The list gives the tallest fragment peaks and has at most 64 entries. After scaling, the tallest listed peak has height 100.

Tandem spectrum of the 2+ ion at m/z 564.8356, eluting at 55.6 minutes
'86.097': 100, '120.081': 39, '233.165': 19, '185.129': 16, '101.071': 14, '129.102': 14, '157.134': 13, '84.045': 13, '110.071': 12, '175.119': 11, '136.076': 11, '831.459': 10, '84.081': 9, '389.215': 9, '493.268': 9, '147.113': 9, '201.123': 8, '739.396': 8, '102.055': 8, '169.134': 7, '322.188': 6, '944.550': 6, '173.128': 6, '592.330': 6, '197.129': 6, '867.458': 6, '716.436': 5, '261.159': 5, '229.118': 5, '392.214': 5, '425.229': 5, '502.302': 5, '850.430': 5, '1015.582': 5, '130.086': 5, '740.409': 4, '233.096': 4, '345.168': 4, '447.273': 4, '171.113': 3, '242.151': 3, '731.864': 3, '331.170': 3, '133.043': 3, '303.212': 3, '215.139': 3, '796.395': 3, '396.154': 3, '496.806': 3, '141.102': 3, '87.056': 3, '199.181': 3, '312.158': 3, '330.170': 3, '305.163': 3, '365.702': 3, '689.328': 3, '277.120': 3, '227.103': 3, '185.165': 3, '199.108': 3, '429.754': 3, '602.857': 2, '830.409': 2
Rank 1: IAIDTIINQK
Match probability: 99%
Modified residues: none | Molecular formula: C50H89N13O16 | Theoretical neutral mass: 1127.6550 Da | Mass error: +1.4 ppm | Explained intensity: 48% | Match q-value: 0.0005 | From protein: ATP synthase F(1) complex subunit alpha, mitochondrial (ATP5F1A, P25705) | Organism: Homo sapiens
Fragment assignments:
'86.097': 100 imm(L/I), '120.081': 39 unknown, '233.165': 19 unknown, '185.129': 16 b2, '101.071': 14 imm(Q), '129.102': 14 y1-H2O, '157.134': 13 a2, '84.045': 13 imm(Q-NH3), '110.071': 12 unknown, '175.119': 11 unknown, '136.076': 11 unknown, '831.459': 10 y7, '84.081': 9 imm(K-NH3), '389.215': 9 y3, '493.268': 9 unknown, '147.113': 9 y1, '201.123': 8 unknown, '739.396': 8 unknown, '102.055': 8 unknown, '169.134': 7 unknown, '322.188': 6 unknown, '944.550': 6 y8, '173.128': 6 unknown, '592.330': 6 unknown, '197.129': 6 unknown, '867.458': 6 unknown, '716.436': 5 y6, '261.159': 5 unknown, '229.118': 5 unknown, '392.214': 5 unknown, '425.229': 5 unknown, '502.302': 5 y4, '850.430': 5 unknown, '1015.582': 5 y9, '130.086': 5 y1-NH3, '740.409': 4 unknown, '233.096': 4 unknown, '345.168': 4 unknown, '447.273': 4 unknown, '171.113': 3 unknown, '242.151': 3 unknown, '731.864': 3 unknown, '331.170': 3 unknown, '133.043': 3 unknown, '303.212': 3 unknown, '215.139': 3 unknown, '796.395': 3 unknown, '396.154': 3 unknown, '496.806': 3 unknown, '141.102': 3 unknown, '87.056': 3 imm(N), '199.181': 3 unknown, '312.158': 3 IDT-H2O internal, '330.170': 3 IDT internal, '305.163': 3 unknown, '365.702': 3 unknown, '689.328': 3 unknown, '277.120': 3 unknown, '227.103': 3 unknown, '185.165': 3 unknown, '199.108': 3 unknown, '429.754': 3 unknown, '602.857': 2 unknown, '830.409': 2 unknown

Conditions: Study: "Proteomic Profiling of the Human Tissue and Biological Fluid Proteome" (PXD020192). In terms of species, the sample is from Homo sapiens. Proteolysis was carried out with trypsin. Spectra from Q Exactive HF, fragmentation method HCD.